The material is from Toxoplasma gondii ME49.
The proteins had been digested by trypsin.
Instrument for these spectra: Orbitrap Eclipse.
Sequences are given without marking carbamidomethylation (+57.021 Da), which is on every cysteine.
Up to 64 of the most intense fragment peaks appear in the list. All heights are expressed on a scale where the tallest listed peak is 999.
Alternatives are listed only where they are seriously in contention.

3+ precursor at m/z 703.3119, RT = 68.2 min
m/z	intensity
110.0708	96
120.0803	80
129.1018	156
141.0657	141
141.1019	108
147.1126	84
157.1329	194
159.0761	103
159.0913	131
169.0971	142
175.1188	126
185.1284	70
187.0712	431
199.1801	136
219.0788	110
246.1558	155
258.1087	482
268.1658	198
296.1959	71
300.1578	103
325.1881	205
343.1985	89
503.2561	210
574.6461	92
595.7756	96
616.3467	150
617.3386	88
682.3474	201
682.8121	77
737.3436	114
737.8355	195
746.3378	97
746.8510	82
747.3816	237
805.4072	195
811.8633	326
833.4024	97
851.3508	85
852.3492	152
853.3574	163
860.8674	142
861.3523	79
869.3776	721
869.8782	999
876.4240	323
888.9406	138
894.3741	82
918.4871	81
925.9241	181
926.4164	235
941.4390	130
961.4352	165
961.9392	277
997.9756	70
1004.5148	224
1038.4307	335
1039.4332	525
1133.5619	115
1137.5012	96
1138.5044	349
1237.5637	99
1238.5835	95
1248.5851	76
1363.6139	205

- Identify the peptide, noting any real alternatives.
  ADAIDMQDDEKEMLQEAR [99%]

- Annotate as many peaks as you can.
  157.1329 = int(AI-CO), 159.0761 = a2, 175.1188 = y1, 185.1284 = int(AI), 187.0712 = b2, 246.1558 = y2, 258.1087 = b3, 300.1578 = y5-NH3²⁺, 503.2561 = y4, 616.3467 = y5, 737.3436 = y12-H2O²⁺, 737.8355 = y12-NH3²⁺, 746.3378 = y12²⁺, 747.3816 = y6, 811.8633 = y13²⁺, 860.8674 = y14-NH3²⁺, 869.3776 = y14²⁺, 869.8782 = y14²⁺+i, 876.4240 = y7, 925.9241 = y15²⁺, 961.4352 = y16²⁺, 961.9392 = y16²⁺+i, 1004.5148 = y8, 1133.5619 = y9, 1248.5851 = y10, 1363.6139 = y11